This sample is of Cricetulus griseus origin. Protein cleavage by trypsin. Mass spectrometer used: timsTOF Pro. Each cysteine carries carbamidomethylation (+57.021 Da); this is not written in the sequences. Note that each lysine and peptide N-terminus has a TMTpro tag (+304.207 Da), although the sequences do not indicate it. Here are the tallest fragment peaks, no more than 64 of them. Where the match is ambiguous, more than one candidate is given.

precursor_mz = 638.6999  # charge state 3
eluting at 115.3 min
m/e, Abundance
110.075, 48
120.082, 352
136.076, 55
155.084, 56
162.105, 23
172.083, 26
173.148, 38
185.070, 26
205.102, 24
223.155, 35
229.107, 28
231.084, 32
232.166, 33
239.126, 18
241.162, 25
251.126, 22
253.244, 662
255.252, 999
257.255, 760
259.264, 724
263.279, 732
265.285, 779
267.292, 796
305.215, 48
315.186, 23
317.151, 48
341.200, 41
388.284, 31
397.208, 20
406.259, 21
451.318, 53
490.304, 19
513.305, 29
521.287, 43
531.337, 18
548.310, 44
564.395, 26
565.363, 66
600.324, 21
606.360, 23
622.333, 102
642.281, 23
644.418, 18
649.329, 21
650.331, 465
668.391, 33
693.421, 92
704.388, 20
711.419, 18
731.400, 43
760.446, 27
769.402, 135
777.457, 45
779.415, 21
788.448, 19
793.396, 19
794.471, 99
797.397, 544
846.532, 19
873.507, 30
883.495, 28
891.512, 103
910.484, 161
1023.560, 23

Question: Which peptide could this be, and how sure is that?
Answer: {"TDEFILPTGANK": "99%"}

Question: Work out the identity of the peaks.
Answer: 451.318 -> y1, 565.363 -> y2, 693.421 -> y4, 794.471 -> y5, 891.512 -> y6, 406.259 -> b1, 521.287 -> b2, 650.331 -> b3, 797.397 -> b4, 910.484 -> b5, 1023.560 -> b6, 777.457 -> y5-17, 873.507 -> y6-18, 622.333 -> a3, 769.402 -> a4, 120.082 -> imm F, 305.215 -> tag ion

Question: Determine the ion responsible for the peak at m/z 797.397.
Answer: Identity of m/z 797.397: b4 - the first 4 residues (TDEF), charge 1+.